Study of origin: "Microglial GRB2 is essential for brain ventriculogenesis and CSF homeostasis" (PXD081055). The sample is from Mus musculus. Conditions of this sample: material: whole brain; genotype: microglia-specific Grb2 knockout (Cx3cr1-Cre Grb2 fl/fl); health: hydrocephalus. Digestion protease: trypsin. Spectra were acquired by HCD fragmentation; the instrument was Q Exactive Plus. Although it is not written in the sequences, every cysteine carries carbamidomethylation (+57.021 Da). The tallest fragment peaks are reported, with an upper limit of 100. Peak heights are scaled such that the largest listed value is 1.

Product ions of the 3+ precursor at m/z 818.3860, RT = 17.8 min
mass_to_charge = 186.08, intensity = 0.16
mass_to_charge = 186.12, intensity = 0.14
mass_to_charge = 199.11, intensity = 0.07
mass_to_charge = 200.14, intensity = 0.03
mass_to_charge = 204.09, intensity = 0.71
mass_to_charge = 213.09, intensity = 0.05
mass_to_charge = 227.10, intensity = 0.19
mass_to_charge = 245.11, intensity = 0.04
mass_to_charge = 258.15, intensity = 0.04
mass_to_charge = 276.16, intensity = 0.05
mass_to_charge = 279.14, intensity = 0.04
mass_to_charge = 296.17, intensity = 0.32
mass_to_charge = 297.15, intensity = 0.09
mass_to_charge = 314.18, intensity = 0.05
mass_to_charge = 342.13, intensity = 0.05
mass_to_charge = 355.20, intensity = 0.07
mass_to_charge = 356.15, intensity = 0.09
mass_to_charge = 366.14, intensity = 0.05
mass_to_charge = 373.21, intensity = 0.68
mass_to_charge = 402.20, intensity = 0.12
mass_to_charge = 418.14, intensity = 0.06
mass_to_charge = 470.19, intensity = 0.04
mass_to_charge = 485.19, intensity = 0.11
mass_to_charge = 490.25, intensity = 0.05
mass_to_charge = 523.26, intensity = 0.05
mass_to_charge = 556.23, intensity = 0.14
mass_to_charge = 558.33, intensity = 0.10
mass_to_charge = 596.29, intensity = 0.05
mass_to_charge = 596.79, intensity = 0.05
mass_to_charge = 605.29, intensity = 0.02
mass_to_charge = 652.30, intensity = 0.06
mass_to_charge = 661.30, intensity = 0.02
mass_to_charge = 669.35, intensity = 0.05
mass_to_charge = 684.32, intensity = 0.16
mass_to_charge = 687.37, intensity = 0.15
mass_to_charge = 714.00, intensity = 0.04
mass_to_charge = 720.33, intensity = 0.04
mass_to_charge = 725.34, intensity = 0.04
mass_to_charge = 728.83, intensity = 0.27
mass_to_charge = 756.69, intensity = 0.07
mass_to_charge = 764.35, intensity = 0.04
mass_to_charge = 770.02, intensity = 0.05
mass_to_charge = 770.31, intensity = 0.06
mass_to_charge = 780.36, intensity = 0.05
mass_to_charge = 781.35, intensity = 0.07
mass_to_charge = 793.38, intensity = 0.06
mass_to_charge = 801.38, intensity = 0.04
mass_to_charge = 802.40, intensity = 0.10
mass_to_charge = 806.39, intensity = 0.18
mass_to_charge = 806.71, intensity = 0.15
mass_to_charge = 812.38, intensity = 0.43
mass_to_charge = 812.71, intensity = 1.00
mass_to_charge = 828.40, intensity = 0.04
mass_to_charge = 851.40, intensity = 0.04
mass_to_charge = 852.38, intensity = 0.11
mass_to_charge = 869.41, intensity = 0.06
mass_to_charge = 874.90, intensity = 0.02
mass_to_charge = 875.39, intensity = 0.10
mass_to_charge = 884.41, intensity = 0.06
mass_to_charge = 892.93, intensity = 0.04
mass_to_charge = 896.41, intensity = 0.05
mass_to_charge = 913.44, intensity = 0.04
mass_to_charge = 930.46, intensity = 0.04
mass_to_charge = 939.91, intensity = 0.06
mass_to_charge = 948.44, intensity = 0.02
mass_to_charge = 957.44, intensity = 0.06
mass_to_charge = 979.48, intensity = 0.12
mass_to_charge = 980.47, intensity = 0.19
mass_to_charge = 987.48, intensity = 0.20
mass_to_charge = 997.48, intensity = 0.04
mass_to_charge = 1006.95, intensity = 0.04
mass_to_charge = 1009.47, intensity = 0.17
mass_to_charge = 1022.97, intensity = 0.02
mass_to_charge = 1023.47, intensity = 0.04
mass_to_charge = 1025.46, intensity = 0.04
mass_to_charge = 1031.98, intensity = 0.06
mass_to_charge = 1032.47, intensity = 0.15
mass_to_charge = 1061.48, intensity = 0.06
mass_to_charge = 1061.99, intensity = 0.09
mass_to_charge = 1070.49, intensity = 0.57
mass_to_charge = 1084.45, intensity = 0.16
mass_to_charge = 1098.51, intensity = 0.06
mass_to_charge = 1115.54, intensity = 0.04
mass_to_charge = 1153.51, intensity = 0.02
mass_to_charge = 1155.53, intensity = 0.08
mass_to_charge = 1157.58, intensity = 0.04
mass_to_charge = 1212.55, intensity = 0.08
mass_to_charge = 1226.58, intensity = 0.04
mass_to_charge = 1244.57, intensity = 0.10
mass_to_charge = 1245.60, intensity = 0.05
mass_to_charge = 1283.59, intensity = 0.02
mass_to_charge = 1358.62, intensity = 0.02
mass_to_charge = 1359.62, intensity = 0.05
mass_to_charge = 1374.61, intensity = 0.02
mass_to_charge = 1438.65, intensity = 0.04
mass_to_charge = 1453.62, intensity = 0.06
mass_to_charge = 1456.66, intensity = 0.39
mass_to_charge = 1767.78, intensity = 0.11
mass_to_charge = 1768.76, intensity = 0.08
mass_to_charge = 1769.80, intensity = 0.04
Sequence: QGKPEEEAKPDEQGQDEGKPEK (confident)
Modifications: none
Calculated mass: 2452.1354 Da
Mass error: +0.3 ppm
Matched intensity: 73%
Neutral mass: 2452.136 Da
Order not shown by the fragments: Q1-G2, P4-E5, G18-K19, E21-K22
Peak identities: 186.12 = GK internal | 199.11 = PE-CO internal | 200.14 = AK internal | 213.09 = PD internal | 227.10 = PE internal | 258.15 = y2-H2O+ | 276.16 = y2+ | 296.17 = b3-H2O+ | 297.15 = b3-NH3+ | 314.18 = b3+ | 342.13 = PDE internal | 355.20 = y3-H2O+ | 356.15 = PEE internal | 373.21 = y3+ | 485.19 = PEEE internal | 490.25 = b9-H2O++ | 523.26 = b5-NH3+ | 556.23 = PEEEA internal | 558.33 = y5+ | 596.29 = b11-H2O++ | 596.79 = b11-NH3++ | 605.29 = b11++ | 652.30 = b6-NH3+ | 661.30 = b12-NH3++ | 669.35 = y6-H2O+ | 684.32 = PEEEAK internal | 687.37 = y6+ | 714.00 = y19+++ | 720.33 = y13-NH3++ | 725.34 = b13-NH3++ | 728.83 = y13++ | 756.69 = y20+++ | 780.36 = b7-H2O+ | 781.35 = b7-NH3+ | 802.40 = y7+ | 812.38 = parent-H2O+++ | 812.71 = parent-NH3+++ | 828.40 = y15++ | 851.40 = b8-H2O+ | 852.38 = b8-NH3+ | 869.41 = b8+ | 874.90 = b16-H2O++ | 875.39 = b16-NH3++ | 884.41 = y16-NH3++ | 892.93 = y16++ | 913.44 = y8-NH3+ | 930.46 = y8+ | 939.91 = b17-NH3++ | 948.44 = y17-H2O++ | 957.44 = y17++ | 979.48 = b9-H2O+ | 980.47 = b9-NH3+ | 987.48 = y9+ | 997.48 = b9+ | 1031.98 = b19-H2O++ | 1032.47 = b19-NH3++ | 1061.48 = y19-H2O++ | 1061.99 = y19-NH3++ | 1070.49 = y19++ | 1098.51 = y10-NH3+ | 1115.54 = y10+ | 1226.58 = y11-H2O+ | 1244.57 = y11+ | 1359.62 = y12+ | 1438.65 = y13-H2O+ | 1456.66 = y13+